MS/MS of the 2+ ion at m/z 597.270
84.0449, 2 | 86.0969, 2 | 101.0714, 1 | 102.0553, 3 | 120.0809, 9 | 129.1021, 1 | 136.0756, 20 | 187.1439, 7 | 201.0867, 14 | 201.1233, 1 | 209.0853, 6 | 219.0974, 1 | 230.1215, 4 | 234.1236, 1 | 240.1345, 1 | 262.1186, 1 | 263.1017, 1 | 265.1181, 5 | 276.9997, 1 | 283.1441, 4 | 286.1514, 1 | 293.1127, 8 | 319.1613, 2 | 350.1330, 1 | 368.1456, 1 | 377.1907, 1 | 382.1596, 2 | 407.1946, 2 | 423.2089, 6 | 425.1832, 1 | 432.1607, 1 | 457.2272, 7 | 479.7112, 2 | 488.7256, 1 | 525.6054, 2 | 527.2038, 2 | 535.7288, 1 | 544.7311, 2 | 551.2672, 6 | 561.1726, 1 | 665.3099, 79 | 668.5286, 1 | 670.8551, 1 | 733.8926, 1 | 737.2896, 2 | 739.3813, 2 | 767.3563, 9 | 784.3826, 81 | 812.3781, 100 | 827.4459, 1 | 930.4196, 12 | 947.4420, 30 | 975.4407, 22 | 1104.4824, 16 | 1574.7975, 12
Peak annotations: b6 = 812.3781 | a6 = 784.3826 | b5 = 665.3099 | a7 = 947.4420 | b7 = 975.4407 | Imm-Y = 136.0756 | b8 = 1104.4824 | y2-H2O = 201.0867 | Imm-F = 120.0809 | YE internal = 293.1127 | b3 = 423.2089 | b4 = 551.2672 | YE-CO internal = 265.1181 | Imm-E = 102.0553 | y3 = 382.1596 | b7-NH3²⁺ = 479.7112 | Imm-E-H2O = 84.0449 | b2 = 286.1514 | NF-CO internal = 234.1236 | y2 = 219.0974 | NF internal = 262.1186 | NFY internal = 425.1832 | Imm-Q = 101.0714
Top hit: REHQNFYEA
Estimated confidence: very strong
Modified residues: none
Chemical formula: C52H72N16O17
Share of listed intensity explained: 81%
Backbone bonds with an ion: 7 of 8
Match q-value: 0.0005
Species: Homo sapiens

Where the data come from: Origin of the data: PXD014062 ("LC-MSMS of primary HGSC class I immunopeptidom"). The biological source of the sample is Homo sapiens. Experimental condition: material: ovarian tumor tissue; clinical group: high-grade serous ovarian carcinoma; extract: MHC class I immunoprecipitated peptides (W6/32). Protease treatment was omitted before the peptides were measured. Note that the instrument was Q Exactive HF.